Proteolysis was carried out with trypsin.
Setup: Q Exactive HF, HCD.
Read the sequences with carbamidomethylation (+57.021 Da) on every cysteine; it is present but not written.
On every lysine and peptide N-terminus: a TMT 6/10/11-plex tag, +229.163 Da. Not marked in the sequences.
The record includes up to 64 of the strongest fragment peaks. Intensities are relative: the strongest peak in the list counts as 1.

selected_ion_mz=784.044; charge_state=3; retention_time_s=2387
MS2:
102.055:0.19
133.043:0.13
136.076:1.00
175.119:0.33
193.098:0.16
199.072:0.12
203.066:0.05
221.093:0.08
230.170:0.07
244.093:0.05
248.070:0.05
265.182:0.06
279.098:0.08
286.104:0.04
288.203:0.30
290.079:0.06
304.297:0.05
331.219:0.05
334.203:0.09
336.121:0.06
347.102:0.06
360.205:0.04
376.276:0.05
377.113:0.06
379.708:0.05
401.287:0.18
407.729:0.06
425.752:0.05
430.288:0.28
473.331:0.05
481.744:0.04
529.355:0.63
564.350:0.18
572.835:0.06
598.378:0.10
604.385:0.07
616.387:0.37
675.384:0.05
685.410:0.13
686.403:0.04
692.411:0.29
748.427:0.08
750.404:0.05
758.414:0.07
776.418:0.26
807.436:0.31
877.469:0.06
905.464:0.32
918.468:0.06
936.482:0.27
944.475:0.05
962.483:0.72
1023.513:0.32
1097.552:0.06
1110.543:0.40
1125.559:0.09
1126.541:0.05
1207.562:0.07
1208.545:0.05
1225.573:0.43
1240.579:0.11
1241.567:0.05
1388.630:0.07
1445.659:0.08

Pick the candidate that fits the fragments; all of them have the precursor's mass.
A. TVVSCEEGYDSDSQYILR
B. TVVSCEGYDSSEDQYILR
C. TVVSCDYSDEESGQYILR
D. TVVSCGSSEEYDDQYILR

Answer: B (TVVSCEGYDSSEDQYILR).

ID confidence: 99%
Peak labels:
| m/z | ion |
|---|---|
| 136.076 | immonium Y |
| 962.483 | b7 |
| 529.355 | b3 |
| 1225.573 | y10 |
| 1110.543 | y9 |
| 616.387 | b4 |
| 175.119 | y1 |
| 905.464 | b6 |
| 1023.513 | y8 |
| 807.436 | y6 |
| 288.203 | y2 |
| 692.411 | y5 |
| 430.288 | b2 |
| 936.482 | y7 |
| 776.418 | b5 |
| 102.055 | immonium E |
| 401.287 | y3 |
| 564.350 | y4 |
| 193.098 | internal GY-28 |
| 133.043 | immonium C(cam) |
| 1240.579 | b9 |
| 598.378 | b4-18 |
| 1445.659 | y12 |
| 221.093 | internal GY |
| 279.098 | internal YD |
| 748.427 | a5 |
| 230.170 | intact tag |
| 1388.630 | y11 |
| 1207.562 | y10-18 |
| 758.414 | b5-18 |
| 877.469 | a6 |
| 347.102 | internal CEG |
| 290.079 | internal CE |
| 336.121 | internal GYD |
| 918.468 | y7-18 |
| 377.113 | internal SCE |
| 331.219 | b1 |
| 1208.545 | y10-17 |
| 675.384 | y5-17 |
| 203.066 | internal DS |
| 248.070 | internal SC |
| 244.093 | internal DQ |
| 944.475 | b7-18 |